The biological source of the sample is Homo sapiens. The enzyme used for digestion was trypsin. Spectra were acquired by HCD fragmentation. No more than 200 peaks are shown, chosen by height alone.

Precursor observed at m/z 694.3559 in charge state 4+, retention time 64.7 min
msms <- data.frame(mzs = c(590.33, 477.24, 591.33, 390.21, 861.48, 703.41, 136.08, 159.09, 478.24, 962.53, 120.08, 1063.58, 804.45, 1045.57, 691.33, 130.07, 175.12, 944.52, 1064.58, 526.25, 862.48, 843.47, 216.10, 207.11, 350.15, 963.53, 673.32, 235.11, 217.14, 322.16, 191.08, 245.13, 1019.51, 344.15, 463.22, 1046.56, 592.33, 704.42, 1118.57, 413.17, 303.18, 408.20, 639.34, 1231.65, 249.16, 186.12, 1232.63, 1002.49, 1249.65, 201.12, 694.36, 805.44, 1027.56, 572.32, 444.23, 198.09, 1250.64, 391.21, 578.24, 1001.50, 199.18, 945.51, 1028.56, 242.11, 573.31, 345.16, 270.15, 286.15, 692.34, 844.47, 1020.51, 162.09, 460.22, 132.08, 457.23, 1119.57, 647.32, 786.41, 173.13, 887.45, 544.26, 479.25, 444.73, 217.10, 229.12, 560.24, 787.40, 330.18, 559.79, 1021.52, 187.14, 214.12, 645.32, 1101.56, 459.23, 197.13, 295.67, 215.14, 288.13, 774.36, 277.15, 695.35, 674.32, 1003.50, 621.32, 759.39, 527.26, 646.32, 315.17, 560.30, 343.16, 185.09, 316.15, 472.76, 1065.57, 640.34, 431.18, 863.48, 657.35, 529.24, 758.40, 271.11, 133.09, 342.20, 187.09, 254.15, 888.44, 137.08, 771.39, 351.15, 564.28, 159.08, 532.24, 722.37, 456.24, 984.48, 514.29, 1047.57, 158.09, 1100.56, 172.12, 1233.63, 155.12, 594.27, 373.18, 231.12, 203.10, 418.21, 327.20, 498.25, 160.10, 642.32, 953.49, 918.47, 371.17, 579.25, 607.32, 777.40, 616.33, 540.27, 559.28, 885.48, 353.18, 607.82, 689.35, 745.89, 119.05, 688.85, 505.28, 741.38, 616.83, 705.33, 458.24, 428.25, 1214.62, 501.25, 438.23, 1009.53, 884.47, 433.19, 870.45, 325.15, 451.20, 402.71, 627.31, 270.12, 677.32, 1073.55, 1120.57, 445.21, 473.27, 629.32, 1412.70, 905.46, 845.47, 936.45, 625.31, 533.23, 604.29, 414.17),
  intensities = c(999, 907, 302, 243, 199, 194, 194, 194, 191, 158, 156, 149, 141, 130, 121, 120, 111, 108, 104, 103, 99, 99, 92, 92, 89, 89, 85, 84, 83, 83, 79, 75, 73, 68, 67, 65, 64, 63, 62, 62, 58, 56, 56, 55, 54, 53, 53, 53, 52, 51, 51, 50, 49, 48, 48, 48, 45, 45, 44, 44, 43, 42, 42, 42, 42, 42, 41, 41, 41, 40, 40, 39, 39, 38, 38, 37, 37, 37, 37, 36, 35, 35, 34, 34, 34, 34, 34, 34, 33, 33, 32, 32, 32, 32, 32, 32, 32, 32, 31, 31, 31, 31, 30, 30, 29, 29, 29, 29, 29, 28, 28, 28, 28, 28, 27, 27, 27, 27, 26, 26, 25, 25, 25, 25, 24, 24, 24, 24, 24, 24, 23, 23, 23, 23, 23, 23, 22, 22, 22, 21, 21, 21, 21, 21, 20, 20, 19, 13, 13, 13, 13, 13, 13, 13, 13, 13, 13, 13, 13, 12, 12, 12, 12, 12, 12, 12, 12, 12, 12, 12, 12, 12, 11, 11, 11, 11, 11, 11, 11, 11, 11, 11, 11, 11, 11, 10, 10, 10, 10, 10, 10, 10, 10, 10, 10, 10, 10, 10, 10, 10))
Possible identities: {"FSLDDLLTNVMLYWTTGTIISSQR": "high"}
Calculated mass: 2773.3997 Da
Precursor mass error: -1.9 ppm
Intensity explained: 75%
Cleavages seen: 17 of 23
Organism: Homo sapiens
Peak identities: 120.08 immonium F, 136.08 immonium Y, 137.08 immonium Y isotope, 158.09 y1-NH3, 159.08 internal-TG, 159.09 immonium W, 160.10 immonium W isotope, 173.13 internal-SL-CO, 175.12 y1, 185.09 internal-TT-H2O, 186.12 internal-NV-CO, 187.14 internal-LT-CO, 197.13 internal-LT-H2O, 198.09 internal-TN-H2O, 201.12 internal-SL, 203.10 internal-TT, 207.11 a2, 214.12 internal-NV, 215.14 internal-LT, 216.10 internal-TN, 217.10 internal-TN isotope, 217.14 internal-ML-CO, 229.12 internal-LD, 231.12 internal-VM, 235.11 b2, 245.13 internal-ML, 249.16 internal-LY-CO, 277.15 internal-LY, 286.15 y2-NH3, 288.13 internal-WT, 295.67 y5++, 303.18 y2, 315.17 internal-TNV, 316.15 internal-SLD, 322.16 internal-YW-CO, 330.18 b3-H2O, 342.20 internal-DLL, 344.15 internal-LDD, 345.16 internal-NVM, 350.15 internal-YW, 351.15 internal-YW isotope, 390.21 y3, 391.21 y3 isotope, 408.20 internal-MLY, 428.25 internal-LTNV, 431.18 internal-SLDD, 433.19 internal-YWT-H2O, 445.21 b4-H2O, 451.20 internal-YWT, 457.23 internal-LDDL, 458.24 internal-NVML, 459.23 y4-H2O, 460.22 y4-NH3, 463.22 b4, 472.76 y9-H2O++, 473.27 y9-H2O++ isotope, 477.24 y4, 478.24 y4 isotope, 479.25 y4 2nd isotope, 560.24 b5-H2O, 572.32 y5-H2O, 578.24 b5, 579.25 b5 isotope, 590.33 y5, 591.33 y5 isotope, 592.33 y5 2nd isotope, 616.33 y11-H2O++, 616.83 y11-H2O++ isotope, 673.32 b6-H2O, 674.32 b6-H2O isotope, 691.33 b6, 692.34 b6 isotope, 703.41 y6, 843.47 y8-H2O, 844.47 y8-H2O isotope, 845.47 y8-H2O 2nd isotope, 861.48 y8, 862.48 y8 isotope, 863.48 y8 2nd isotope, 887.45 b8-H2O, 905.46 b8, 944.52 y9-H2O, 962.53 y9, 963.53 y9 isotope, 1001.50 b9-H2O, 1002.49 b9-NH3, 1019.51 b9, 1020.51 b9 isotope, 1021.52 b9 2nd isotope, 1045.57 y10-H2O, 1046.56 y10-H2O isotope, 1047.57 y10-H2O 2nd isotope, 1063.58 y10, 1064.58 y10 isotope, 1100.56 b10-H2O, 1101.56 b10-NH3, 1118.57 b10, 1119.57 b10 isotope, 1120.57 b10 2nd isotope, 1231.65 y11-H2O, 1232.63 y11-NH3, 1233.63 y11-NH3 isotope, 1249.65 y11, 1250.64 y11 isotope